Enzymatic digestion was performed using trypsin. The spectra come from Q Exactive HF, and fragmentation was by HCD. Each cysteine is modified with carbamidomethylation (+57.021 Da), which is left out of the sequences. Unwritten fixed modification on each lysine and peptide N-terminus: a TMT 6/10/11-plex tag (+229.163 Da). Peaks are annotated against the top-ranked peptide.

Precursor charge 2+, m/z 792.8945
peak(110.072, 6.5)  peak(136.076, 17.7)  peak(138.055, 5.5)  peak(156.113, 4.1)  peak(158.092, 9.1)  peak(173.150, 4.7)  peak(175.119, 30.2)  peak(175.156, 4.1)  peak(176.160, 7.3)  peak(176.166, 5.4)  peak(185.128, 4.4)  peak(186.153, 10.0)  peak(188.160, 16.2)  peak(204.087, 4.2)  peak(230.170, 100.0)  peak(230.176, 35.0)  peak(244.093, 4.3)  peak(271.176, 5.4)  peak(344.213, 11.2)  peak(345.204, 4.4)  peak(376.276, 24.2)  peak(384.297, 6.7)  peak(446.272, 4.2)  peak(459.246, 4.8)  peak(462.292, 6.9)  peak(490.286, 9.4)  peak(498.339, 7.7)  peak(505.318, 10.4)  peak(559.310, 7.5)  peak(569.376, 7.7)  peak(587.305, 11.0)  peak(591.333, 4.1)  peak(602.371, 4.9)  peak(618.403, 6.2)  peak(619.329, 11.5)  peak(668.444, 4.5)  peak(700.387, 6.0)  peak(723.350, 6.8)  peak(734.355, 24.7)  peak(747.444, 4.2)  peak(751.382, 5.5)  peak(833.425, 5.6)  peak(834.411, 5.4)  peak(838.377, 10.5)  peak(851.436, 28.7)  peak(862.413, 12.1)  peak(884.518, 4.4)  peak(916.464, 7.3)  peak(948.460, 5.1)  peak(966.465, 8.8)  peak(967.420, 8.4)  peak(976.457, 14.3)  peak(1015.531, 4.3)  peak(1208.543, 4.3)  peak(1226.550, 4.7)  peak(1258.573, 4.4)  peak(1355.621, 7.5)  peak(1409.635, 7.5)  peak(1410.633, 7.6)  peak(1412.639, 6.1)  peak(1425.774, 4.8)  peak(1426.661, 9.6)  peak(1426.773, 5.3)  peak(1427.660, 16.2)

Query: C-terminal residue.
Arginine, symbol R.

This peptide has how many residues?
Its length is 11 residues.

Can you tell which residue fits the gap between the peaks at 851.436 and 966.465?
Gap 115.029: aspartate (D), residue mass 115.027.

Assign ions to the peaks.
- y1, 175.119
- y4, 446.272
- y7, 851.436
- y8, 966.465
- y10, 1258.573
- b2, 490.286
- b3, 619.329
- b4, 734.355
- b5, 862.413
- b6, 976.457
- b8, 1226.550
- y1-NH3, 158.092
- y2-NH3, 271.176
- y7-H2O, 833.425
- y7-NH3, 834.411
- y8-H2O, 948.460
- b8-H2O, 1208.543
- a2, 462.292
- a3, 591.333
- immonium Y, 136.076
- tag ion, 230.170

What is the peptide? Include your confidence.
PYEDQNYSALR (confident, 99%)

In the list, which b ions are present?
b2, b3, b4, b5, b6 and b8.

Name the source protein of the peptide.
Calpain-5 (CAPN5, O15484), residues 7 to 17.

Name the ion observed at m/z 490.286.
Peak m/z 490.286 -> b2: the first 2 residues (PY), charge 1+.